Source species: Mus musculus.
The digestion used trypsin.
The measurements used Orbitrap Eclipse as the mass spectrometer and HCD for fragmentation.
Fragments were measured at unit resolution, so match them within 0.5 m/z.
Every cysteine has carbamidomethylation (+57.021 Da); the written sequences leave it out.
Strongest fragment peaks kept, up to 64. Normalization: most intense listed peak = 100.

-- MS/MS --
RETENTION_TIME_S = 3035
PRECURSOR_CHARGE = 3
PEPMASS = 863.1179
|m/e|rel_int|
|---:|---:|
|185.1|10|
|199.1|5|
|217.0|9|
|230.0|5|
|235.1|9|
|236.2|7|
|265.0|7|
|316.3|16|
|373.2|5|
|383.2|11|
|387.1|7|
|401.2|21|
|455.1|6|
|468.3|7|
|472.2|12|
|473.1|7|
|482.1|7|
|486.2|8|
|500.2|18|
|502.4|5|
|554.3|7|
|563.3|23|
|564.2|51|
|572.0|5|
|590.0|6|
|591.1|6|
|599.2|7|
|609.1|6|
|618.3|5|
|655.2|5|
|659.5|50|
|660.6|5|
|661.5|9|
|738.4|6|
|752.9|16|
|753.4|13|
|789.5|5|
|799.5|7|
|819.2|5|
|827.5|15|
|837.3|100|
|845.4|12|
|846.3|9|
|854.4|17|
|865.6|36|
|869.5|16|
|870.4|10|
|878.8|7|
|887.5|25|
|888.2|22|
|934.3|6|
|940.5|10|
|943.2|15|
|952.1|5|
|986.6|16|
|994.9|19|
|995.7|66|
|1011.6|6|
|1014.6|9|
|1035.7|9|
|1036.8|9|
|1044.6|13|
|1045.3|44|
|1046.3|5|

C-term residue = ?
Lysine (K)

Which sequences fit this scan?
AISEVVSQTPAPSTHAAAPLPGTEQK (almost certain, 99%)

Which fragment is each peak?
| m/z | ion |
|---|---|
| 837.3 | y17++ |
| 659.5 | y6 |
| 887.5 | y18++ or a9 |
| 401.2 | b4 |
| 994.9 | y20++ |
| 500.2 | b5 |
| 752.9 | y15++ |
| 869.5 | y8 |
| 1044.6 | y21++ |
| 472.2 | a5 |
| 383.2 | b4-H2O |
| 185.1 | b2 |
| 870.4 | y8 M+1 |
| 940.5 | y9 |
| 1035.7 | y21-H2O++ |
| 599.2 | b6 |
| 482.1 | b5-H2O |
| 1011.6 | y10 |
| 660.6 | y6 M+1 |

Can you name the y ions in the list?
y6, y8, y9, y10, y15, y17, y20 and y21.

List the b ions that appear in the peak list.
b2, b4, b5 and b6.

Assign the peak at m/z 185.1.
m/z 185.1 is labelled b2, which refers to the first 2 residues (AI), charge 1+.

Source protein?
Calpastatin (Cast, P51125), residues 616 to 641.